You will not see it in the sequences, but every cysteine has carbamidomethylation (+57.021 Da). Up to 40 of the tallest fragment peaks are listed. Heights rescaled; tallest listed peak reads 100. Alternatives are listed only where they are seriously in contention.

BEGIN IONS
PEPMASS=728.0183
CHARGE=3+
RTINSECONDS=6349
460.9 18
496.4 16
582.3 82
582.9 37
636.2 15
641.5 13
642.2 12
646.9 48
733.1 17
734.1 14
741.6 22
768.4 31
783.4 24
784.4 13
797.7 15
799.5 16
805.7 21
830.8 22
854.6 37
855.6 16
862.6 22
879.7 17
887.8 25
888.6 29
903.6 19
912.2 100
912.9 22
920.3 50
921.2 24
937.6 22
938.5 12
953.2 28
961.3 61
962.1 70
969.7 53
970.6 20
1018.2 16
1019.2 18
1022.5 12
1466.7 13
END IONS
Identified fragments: 460.9 (y7^2), 496.4 (y8^2), 636.2 (y5), 641.5 (y16^3), 733.1 (y12^2), 783.4 (y6), 784.4 (y6 13C), 797.7 (y13^2), 830.8 (b14^2), 854.6 (y14^2), 887.8 (b15^2), 912.2 (y15^2), 920.3 (y7), 921.2 (y7 13C), 953.2 (b16^2), 961.3 (b8 or y16^2), 1018.2 (y17^2 or b17^2)
First choice: M(ox)LVDNKPFTEAHFNLMMK (99%)
PTMs: oxidation on M1
Precursor mass error: -4.1 ppm
Intensity explained: 44%
Source protein: Uncharacterized protein (B9G79_15205, A0A1Z3NBF5)
Taxon: Bdellovibrio bacteriovorus
Neutral mass: 2181.033 Da

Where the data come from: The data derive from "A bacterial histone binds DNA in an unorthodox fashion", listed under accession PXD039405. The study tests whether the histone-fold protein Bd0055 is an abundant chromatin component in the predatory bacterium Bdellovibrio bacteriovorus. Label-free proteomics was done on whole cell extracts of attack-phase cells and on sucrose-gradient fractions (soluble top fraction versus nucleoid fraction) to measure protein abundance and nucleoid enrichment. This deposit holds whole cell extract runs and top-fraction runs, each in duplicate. Sample details: organism: Bdellovibrio bacteriovorus; material: cells; extract: sucrose gradient top fraction (soluble cytosolic proteins); method: LTQ Orbitrap Velos, CID, 120 min stepped gradient. The digest was prepared with trypsin. Fragmentation was done with CID. Fragment tolerance: 0.5 m/z.